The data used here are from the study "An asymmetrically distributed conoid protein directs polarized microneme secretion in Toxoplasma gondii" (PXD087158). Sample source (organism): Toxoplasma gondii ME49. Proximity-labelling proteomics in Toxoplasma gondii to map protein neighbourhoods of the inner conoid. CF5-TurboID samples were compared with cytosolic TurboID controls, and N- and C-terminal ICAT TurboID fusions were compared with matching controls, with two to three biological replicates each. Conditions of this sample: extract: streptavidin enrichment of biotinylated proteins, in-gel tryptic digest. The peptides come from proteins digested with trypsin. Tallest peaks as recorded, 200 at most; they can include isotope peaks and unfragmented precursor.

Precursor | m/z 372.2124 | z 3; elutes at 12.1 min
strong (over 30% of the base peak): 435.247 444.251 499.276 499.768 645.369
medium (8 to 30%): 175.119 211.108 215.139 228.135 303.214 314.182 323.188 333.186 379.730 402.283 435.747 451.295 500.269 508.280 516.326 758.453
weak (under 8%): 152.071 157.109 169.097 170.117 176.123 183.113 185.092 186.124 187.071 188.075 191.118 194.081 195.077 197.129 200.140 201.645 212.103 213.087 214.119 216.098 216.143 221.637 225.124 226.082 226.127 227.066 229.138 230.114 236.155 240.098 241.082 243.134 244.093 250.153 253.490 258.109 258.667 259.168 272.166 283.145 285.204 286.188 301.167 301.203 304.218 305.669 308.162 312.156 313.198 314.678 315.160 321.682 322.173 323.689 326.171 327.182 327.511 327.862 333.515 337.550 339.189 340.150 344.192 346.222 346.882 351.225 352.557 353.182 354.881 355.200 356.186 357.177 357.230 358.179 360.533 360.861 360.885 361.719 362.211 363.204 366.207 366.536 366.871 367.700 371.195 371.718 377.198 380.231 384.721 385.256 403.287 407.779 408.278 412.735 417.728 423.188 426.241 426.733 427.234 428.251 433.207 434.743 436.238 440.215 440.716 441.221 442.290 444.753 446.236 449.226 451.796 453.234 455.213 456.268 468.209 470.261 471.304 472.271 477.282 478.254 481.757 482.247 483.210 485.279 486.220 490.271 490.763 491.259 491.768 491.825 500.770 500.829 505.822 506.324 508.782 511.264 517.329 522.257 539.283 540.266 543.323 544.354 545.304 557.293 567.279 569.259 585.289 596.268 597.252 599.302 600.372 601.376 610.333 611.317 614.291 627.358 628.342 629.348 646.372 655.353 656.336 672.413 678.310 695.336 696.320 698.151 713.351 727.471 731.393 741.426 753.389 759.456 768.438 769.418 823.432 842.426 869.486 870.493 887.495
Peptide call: VQEIENVKR - 99%
Chemical formula: C47H83N15O16 | Precursor error: +1.0 ppm | Matched intensity: 78% | Bonds covered: 8 of 8 | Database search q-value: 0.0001 | Protein match: Splicing factor Cactin (TGME49_244380, S8GPP8) | Taxon: Toxoplasma gondii | Order not shown by the fragments: none
Assigned peaks: 157.109 y1-H2O, 175.119 y1, 176.123 y1 iso1, 186.124 int(NV-CO), 200.140 a2, 201.645 y3++, 211.108 b2-NH3, 214.119 int(NV), 215.139 int(EI-CO), 216.098 int(EN-CO), 216.143 int(EI-CO) iso1, 225.124 int(EI-H2O), 226.082 int(EN-H2O), 226.127 int(EI-H2O) iso1, 228.135 b2, 229.138 b2 iso1, 230.114 int(QE-CO), 240.098 int(QE-H2O), 243.134 int(EI), 244.093 int(EN), 250.153 y4-NH3++, 253.490 y6+++, 258.109 int(QE), 258.667 y4++, 259.168 y4++ iso1, 285.204 y2-H2O, 286.188 y2-NH3, 303.214 y2, 304.218 y2 iso1, 314.182 y5-H2O++, 314.678 y5-NH3++, 323.188 y5++, 323.689 y5++ iso1, 339.189 y8+++, 340.150 b3-NH3, 353.182 int(QEI-H2O), 357.177 b3, 358.179 b3 iso1, 366.207 precursor-H2O+++, 366.536 precursor-NH3+++, 366.871 precursor-NH3+++ iso1, 371.195 int(QEI), 379.730 y6++, 380.231 y6++ iso1, 385.256 y3-NH3, 402.283 y3, 403.287 y3 iso1, 435.247 y7-H2O++, 435.747 y7-H2O++ iso1, 444.251 y7++, 444.753 y7++ iso1, 453.234 b4-NH3, 470.261 b4, 486.220 int(EIEN), 499.276 y8-H2O++, 499.768 y8-NH3++, 500.269 y8-NH3++ iso1, 500.770 y8-NH3++ iso2, 508.280 y8++, 508.782 y8++ iso1, 516.326 y4, 517.329 y4 iso1, 599.302 b5, 627.358 y5-H2O, 628.342 y5-NH3, 629.348 y5-NH3 iso1, 645.369 y5, 646.372 y5 iso1, 695.336 b6-H2O, 696.320 b6-NH3, 713.351 b6, 741.426 y6-NH3, 758.453 y6, 759.456 y6 iso1, 869.486 y7-H2O, 870.493 y7-H2O iso1, 887.495 y7